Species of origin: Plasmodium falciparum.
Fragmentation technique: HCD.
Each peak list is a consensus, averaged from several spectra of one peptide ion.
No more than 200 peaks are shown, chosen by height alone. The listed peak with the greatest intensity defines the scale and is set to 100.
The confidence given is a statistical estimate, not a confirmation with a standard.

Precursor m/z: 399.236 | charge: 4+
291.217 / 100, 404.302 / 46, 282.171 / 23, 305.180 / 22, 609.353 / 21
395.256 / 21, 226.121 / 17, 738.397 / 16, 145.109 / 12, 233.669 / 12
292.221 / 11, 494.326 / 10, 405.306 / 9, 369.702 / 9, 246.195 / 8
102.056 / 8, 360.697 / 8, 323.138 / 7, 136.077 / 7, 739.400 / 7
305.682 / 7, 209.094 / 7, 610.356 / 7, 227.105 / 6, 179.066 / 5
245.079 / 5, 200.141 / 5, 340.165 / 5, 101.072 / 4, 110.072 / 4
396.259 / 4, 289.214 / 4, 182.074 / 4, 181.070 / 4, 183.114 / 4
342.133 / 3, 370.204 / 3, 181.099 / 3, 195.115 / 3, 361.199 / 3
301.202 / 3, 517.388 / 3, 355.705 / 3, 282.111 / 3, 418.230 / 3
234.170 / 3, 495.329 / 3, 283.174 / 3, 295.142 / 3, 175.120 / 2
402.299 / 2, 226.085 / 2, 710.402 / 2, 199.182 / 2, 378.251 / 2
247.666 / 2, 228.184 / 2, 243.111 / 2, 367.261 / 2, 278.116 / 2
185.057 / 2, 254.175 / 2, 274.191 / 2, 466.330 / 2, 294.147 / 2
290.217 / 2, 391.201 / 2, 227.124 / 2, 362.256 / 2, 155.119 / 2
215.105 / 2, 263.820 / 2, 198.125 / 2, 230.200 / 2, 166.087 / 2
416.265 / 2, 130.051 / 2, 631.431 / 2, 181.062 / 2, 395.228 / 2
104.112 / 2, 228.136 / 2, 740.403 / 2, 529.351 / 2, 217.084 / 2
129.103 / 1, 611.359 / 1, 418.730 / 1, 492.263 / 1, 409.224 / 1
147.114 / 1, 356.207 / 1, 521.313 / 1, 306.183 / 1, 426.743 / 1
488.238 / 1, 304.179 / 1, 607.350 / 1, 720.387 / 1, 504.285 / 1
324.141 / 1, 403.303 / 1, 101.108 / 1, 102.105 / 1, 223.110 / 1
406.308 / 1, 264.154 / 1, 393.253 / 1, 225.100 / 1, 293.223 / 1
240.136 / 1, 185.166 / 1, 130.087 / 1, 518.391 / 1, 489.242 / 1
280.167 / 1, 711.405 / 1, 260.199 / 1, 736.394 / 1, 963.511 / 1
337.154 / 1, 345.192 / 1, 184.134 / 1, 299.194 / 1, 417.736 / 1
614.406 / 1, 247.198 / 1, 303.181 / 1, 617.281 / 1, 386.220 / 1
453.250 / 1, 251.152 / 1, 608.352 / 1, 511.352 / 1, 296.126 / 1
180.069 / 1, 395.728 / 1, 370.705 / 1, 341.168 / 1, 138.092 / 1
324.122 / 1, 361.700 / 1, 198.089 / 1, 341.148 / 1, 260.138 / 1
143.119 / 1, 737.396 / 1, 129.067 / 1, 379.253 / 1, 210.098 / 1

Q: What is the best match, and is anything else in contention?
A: [iTRAQ4plex]-HLVDEPQNLIK[iTRAQ4plex] (prob. 0.99)

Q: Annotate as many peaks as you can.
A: 101.072 -> immonium Q; 102.056 -> immonium E; 110.072 -> immonium H; 145.109 -> cleaved tag; 198.125 -> internal PQ-CO; 200.141 -> internal NL-CO; 209.094 -> internal EP-H2O; 210.098 -> internal EP-H2O isotope; 215.105 -> internal VD; 217.084 -> internal DE-CO; 226.121 -> internal PQ; 227.105 -> internal EP; 227.124 -> internal PQ isotope; 228.136 -> internal NL; 243.111 -> internal QN; 245.079 -> internal DE; 247.666 -> b3++; 254.175 -> a1; 274.191 -> y1-NH3; 282.171 -> b1; 283.174 -> b1 isotope; 291.217 -> y1; 292.221 -> y1 isotope; 293.223 -> y1 2nd isotope; 305.180 -> b4++; 305.682 -> b4++ isotope; 306.183 -> b4++ 2nd isotope; 324.122 -> internal DEP-H2O; 340.165 -> internal PQN; 341.168 -> internal PQN isotope; 342.133 -> internal DEP; 360.697 -> b5-H2O++; 361.199 -> b5-H2O++ isotope; 361.700 -> b5-H2O++ 2nd isotope; 367.261 -> a2; 369.702 -> b5++; 370.204 -> b5++ isotope; 370.705 -> b5++ 2nd isotope; 395.256 -> b2; 396.259 -> b2 isotope; 404.302 -> y2; 405.306 -> y2 isotope; 406.308 -> y2 2nd isotope; 409.224 -> b6-H2O++; 418.230 -> b6++; 418.730 -> b6++ isotope; 453.250 -> internal PQNL; 466.330 -> a3; 494.326 -> b3; 495.329 -> b3 isotope; 517.388 -> y3; 518.391 -> y3 isotope; 609.353 -> b4; 610.356 -> b4 isotope; 611.359 -> b4 2nd isotope; 614.406 -> y4-NH3; 631.431 -> y4; 710.402 -> a5; 711.405 -> a5 isotope; 720.387 -> b5-H2O; 738.397 -> b5; 739.400 -> b5 isotope; 740.403 -> b5 2nd isotope; 963.511 -> b7

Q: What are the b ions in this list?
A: b1, b2, b3, b4, b5, b6 and b7.

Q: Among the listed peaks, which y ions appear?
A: y1, y2, y3 and y4.